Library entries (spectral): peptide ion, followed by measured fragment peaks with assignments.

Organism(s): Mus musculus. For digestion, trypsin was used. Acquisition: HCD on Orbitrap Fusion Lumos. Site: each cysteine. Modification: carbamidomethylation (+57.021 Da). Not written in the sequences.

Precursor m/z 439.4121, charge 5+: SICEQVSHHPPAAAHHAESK
- 169.098 / 3.11 internal-PA
- 171.077 / 2.97
- 173.129 / 100.00 a(2)
- 181.109 / 2.83
- 183.113 / 2.76 b(2)-H2O
- 197.104 / 2.85 internal-SH-CO
- 199.054 / 6.45
- 199.072 / 3.78
- 201.124 / 7.24 b(2)
- 209.104 / 6.16 y(4)-NH3 2+
- 216.135 / 4.23 y(2)-H2O
- 225.099 / 11.34 internal-SH
- 234.145 / 24.16 y(2)
- 235.119 / 6.26 internal-HP
- 240.099 / 3.12
- 240.134 / 3.56 internal-PAA
- 247.130 / 2.59 internal-HH-CO
- 258.100 / 3.60
- 262.086 / 14.25 internal-CE-CO
- 266.151 / 2.32 internal-PPA
- 272.070 / 2.69 internal-CE-H2O
- 273.054 / 2.64
- 275.126 / 7.15 internal-HH
- 286.146 / 13.33 y(5) 2+
- 290.082 / 14.39 internal-CE
- 307.109 / 3.34
- 311.171 / 2.40 internal-PAAA
- 320.136 / 3.50 internal-HAE-H2O
- 324.169 / 2.55 internal-VSH
- 337.189 / 2.54 internal-PPAA
- 338.148 / 3.26 internal-HAE
- 340.173 / 3.16 y(10) 3+
- 341.674 / 2.88
- 344.147 / 7.41 internal-SHH-H2O
- 345.177 / 5.22 y(3)-H2O
- 354.676 / 4.92 y(6) 2+
- 361.155 / 3.53 b(3)
- 362.158 / 9.67 internal-SHH
- 363.188 / 4.94 y(3)
- 372.526 / 10.27 y(11) 3+
- 377.196 / 3.68
- 408.223 / 4.04 internal-PPAAA
- 418.141 / 12.51 internal-CEQ
- 418.213 / 2.78 y(12) 3+
- 425.717 / 2.67 y(8) 2+
- 433.232 / 4.54
- 434.225 / 16.63 y(4)
- 435.217 / 3.20
- 441.717 / 6.57
- 443.192 / 2.89
- 461.231 / 6.83 y(9) 2+
- 463.896 / 2.74 y(13) 3+
- 476.229 / 3.24
- 485.233 / 4.66
- 492.910 / 5.05 y(14) 3+
- 498.987 / 3.36
- 500.753 / 3.19 y(10)-H2O 2+
- 501.253 / 4.00 y(10)-H2O 2+ M+1
- 509.758 / 24.07 y(10) 2+
- 517.288 / 4.07
- 526.259 / 2.79
- 544.264 / 5.37
- 545.282 / 12.21 internal-PPAAAH
- 546.276 / 3.20
- 549.281 / 6.31 y(11)-H2O 2+
- 553.273 / 3.30 y(5)-H2O
- 558.284 / 46.17 y(11) 2+
- 561.292 / 2.40
- 562.610 / 2.89
- 562.943 / 5.55
- 571.284 / 17.43 y(5)
- 572.269 / 6.75
- 573.261 / 2.45
- 585.289 / 2.50 internal-PAAAHH
- 605.966 / 2.56
- 607.777 / 2.69
- 617.809 / 3.35 y(12)-H2O 2+
- 618.297 / 2.30 y(12)-NH3 2+
- 626.813 / 6.92 y(12) 2+
- 643.290 / 3.83
- 682.341 / 5.33
- 708.346 / 6.22 y(6)
- 718.336 / 2.81
- 723.293 / 4.57
- 724.284 / 3.58
- 741.298 / 3.52
- 753.378 / 4.91
- 779.383 / 4.48 y(7)
- 785.370 / 4.68
- 850.402 / 8.37
- 854.411 / 2.65
- 861.340 / 3.28
- 872.407 / 2.38
- 878.358 / 5.80
- 882.418 / 7.90
- 921.452 / 7.59 y(9)
- 969.457 / 3.37
- 1018.505 / 11.46 y(10)
- 1115.558 / 10.36 y(11)
- 1285.572 / 2.73
P(correct): 99%